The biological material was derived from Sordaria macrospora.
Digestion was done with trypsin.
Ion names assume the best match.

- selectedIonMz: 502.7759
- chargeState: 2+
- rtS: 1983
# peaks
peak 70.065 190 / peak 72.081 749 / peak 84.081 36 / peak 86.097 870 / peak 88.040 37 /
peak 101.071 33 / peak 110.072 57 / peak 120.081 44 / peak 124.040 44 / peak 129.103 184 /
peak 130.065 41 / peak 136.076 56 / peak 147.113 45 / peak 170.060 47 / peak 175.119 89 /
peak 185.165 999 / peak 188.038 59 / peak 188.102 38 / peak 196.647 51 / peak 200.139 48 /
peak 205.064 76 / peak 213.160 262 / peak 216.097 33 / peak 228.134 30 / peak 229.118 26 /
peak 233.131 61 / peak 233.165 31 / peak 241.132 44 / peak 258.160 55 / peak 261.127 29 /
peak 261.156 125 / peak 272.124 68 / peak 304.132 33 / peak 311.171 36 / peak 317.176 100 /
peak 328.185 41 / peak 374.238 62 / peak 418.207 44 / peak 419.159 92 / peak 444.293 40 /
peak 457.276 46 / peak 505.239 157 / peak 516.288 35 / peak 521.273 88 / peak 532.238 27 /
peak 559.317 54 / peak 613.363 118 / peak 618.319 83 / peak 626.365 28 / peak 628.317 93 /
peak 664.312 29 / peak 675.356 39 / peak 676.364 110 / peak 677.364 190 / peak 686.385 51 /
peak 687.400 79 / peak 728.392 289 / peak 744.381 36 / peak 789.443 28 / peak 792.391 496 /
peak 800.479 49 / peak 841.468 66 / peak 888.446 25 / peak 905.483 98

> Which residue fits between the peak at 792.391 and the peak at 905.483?
gap=113.092; residue=leucine or isoleucine (L/I); residue mass=113.084

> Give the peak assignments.
immonium V = 72.081; immonium K-NH3 = 84.081; immonium L/I = 86.097; immonium D = 88.040; y1-H2O = 129.103; y1 = 147.113; a2 = 185.165; internal LN-CO = 200.139; b2 = 213.160; internal LN = 228.134; internal LD = 229.118; internal M(ox)L-CO = 233.131; internal M(ox)L = 261.127; y2 = 261.156; internal DGV = 272.124; internal GVM(ox) = 304.132; b3 = 328.185; y3 = 374.238; internal DGVM(ox) = 419.159; y4-CH4SO = 457.276; y4 = 521.273; y6-CH4SO = 613.363; y6 = 677.364; y7-CH4SO = 728.392; y7 = 792.391; y8-NH3 = 888.446; y8 = 905.483

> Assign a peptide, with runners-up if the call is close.
VLDGVM(ox)LNK, confident

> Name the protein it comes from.
T-complex protein 1 subunit gamma (SMACR_02519, A0A8S8ZL63), residues 214 to 222.

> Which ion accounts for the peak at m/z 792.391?
The ion observed at m/z 792.391 is y7. It represents the last 7 residues (DGVMLNK), charge 1+.

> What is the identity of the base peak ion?
You are looking at a2 at m/z 185.165, which corresponds to the first 2 residues (VL), charge 1+, minus CO.

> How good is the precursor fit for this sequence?
Calculation gives m/z 502.7759, hence an error of 0.0 ppm.